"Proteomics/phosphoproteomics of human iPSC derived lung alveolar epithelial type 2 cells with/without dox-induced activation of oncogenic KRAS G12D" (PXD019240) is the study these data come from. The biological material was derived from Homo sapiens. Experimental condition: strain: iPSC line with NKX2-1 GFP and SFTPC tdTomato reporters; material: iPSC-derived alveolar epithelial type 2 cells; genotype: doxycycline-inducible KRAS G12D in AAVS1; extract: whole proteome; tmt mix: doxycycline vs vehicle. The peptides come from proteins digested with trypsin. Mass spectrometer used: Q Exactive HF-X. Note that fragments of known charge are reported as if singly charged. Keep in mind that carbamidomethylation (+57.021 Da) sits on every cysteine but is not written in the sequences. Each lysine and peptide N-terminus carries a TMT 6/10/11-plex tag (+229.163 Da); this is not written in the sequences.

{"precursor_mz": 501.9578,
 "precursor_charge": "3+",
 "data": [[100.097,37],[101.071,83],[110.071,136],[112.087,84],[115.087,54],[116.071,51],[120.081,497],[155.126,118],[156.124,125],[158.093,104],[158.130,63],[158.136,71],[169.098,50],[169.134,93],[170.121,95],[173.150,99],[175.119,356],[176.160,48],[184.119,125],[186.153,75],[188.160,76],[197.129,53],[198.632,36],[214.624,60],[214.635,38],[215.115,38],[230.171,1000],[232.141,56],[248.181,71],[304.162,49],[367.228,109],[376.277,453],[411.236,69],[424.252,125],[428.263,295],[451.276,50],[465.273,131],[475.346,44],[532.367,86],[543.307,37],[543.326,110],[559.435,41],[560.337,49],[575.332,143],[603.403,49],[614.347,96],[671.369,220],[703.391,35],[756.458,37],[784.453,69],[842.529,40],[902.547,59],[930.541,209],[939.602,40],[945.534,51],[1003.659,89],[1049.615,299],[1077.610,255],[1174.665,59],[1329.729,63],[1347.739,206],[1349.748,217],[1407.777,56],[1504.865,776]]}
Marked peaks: 230.171 = cleaved tag | 120.081 = Imm-F | 175.119 = y(1) | 428.263 = y(4) | 671.369 = b(5)-NH3 | 575.332 = y(5) | 465.273 = b(7)++ | 158.093 = y(1)-NH3 | 614.347 = b(4)-NH3 | 112.087 = Imm-R-NH3 | 101.071 = Imm-Q | 784.453 = b(6)-NH3 | 411.236 = y(4)-NH3 | 232.141 = y(2) | 560.337 = b(3) | 215.115 = y(2)-NH3 | 214.635 = y(4)++ | 543.307 = b(3)-NH3 | 703.391 = y(6)
Assignment: SSRAGLQFPVGR
Confidence: very high
Other candidates: none found
PTMs: only the fixed ones; Monoisotopic mass: 1502.8520 Da; Backbone bonds with an ion: 6 of 11; Precursor neutral mass: 1502.852 Da